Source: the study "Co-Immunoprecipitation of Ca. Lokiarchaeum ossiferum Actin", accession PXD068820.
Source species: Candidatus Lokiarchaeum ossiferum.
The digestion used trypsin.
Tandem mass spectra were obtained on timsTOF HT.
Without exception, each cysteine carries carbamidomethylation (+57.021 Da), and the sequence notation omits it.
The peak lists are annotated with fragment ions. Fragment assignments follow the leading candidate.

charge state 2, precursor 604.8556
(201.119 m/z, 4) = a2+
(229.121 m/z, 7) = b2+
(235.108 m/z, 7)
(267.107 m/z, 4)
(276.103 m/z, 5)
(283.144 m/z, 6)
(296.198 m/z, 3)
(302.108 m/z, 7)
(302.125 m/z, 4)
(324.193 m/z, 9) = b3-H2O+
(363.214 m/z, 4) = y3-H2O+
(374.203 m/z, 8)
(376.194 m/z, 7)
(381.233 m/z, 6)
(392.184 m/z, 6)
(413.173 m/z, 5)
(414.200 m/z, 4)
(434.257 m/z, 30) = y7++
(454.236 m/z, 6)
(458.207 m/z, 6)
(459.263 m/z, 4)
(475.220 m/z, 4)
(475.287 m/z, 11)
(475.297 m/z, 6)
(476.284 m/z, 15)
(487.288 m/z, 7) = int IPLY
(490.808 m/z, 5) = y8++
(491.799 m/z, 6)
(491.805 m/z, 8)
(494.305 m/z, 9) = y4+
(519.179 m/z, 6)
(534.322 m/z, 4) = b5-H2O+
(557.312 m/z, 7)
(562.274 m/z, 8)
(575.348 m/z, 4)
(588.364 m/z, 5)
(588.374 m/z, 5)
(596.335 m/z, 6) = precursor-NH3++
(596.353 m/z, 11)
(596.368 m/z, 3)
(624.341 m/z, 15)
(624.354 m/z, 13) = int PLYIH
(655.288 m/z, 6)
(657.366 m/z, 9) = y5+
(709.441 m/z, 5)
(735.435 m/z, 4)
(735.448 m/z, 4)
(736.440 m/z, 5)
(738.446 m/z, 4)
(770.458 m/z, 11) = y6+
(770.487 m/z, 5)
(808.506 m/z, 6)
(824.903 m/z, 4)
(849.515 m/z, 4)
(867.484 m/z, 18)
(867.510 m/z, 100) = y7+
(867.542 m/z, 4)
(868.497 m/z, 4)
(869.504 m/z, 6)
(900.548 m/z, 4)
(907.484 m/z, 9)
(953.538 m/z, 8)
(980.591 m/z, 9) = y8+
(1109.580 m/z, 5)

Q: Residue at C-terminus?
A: That is lysine (K).

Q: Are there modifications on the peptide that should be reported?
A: The answer is no.

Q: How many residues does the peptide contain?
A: 10 residues.

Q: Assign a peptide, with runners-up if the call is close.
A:
  EVIPLYIHPK | very high, 99%

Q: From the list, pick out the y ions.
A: y4, y5, y6, y7 and y8.